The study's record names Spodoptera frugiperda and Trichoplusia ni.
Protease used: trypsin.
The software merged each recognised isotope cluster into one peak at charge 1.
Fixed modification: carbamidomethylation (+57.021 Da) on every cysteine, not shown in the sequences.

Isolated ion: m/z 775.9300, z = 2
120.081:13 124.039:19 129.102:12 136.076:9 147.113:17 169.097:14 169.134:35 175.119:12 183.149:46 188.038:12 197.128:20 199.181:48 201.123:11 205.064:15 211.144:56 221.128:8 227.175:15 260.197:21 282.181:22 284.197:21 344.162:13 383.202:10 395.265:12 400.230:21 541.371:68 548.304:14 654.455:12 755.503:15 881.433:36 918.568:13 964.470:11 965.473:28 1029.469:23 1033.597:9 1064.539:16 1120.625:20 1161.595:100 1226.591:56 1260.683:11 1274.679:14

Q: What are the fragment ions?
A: 129.102 -> y1-H2O | 136.076 -> Imm-Y | 147.113 -> y1 | 199.181 -> a2 | 227.175 -> b2 | 260.197 -> y2 | 282.181 -> LPA internal | 284.197 -> b3 | 395.265 -> LPAI internal | 541.371 -> y5 | 654.455 -> y6 | 755.503 -> y7 | 918.568 -> y8 | 1033.597 -> y9 | 1120.625 -> y10 | 1260.683 -> y12-CH4SO

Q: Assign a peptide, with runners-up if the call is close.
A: {"LLGM(+15.99)SDYTLPAILK": 0.99}

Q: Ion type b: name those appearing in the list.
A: b2 and b3.

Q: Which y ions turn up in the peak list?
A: y1, y2, y5, y6, y7, y8, y9 and y10.

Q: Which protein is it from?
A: Fatty-acid amide hydrolase 2-A-like isoform X1 (LOC118271758, A0A9R0DMT4, Spodoptera frugiperda), residues 414 to 427; the same sequence is also encoded elsewhere (other genes: 1).

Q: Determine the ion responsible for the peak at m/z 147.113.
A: The signal at m/z 147.113 is annotated y1: the last residue (K), charge 1+.